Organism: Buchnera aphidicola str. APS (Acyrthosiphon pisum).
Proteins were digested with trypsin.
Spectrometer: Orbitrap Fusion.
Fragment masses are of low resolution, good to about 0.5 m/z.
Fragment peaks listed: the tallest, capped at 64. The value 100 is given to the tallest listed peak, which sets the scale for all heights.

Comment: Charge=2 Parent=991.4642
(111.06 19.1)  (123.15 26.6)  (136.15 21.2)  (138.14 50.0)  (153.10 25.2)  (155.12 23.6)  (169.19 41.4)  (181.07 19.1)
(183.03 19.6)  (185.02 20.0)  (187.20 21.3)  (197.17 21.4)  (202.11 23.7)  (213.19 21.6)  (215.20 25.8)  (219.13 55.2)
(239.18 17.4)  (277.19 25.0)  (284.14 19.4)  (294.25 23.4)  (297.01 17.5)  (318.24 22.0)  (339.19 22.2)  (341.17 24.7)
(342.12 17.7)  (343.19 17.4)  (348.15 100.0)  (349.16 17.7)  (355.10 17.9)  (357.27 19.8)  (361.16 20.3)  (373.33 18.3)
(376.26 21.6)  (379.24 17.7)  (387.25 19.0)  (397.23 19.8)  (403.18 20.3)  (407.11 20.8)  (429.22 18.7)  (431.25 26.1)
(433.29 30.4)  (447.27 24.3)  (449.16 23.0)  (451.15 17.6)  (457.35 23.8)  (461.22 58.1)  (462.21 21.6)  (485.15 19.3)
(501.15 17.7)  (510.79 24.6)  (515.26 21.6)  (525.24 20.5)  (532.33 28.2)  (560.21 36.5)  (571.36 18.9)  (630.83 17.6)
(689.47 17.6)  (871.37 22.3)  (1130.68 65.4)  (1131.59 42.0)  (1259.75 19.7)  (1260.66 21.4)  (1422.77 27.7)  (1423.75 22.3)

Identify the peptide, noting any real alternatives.
AM[Oxidation]EIVYEPYGLENYFK (prob. 0.99)

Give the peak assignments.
[(136.15, "imm(Y)"), (219.13, "b2+"), (277.19, "y2-NH3+"), (294.25, "y2+"), (348.15, "b3+"), (433.29, "a4+"), (457.35, "y3+"), (461.22, "b4+"), (462.21, "b4+ iso1"), (532.33, "a5+"), (560.21, "b5+"), (571.36, "y4+"), (1130.68, "y9+"), (1131.59, "y9+ iso1"), (1259.75, "y10+"), (1422.77, "y11+"), (1423.75, "y11+ iso1")]

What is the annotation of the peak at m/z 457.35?
m/z 457.35 = y3+; the last 3 residues (YFK), charge 1+.

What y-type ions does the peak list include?
y2, y3, y4, y9, y10 and y11.

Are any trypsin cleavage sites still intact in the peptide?
No site was missed.

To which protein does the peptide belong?
Carbamoyl phosphate synthase large chain (carB, P57244), residues 724 to 739.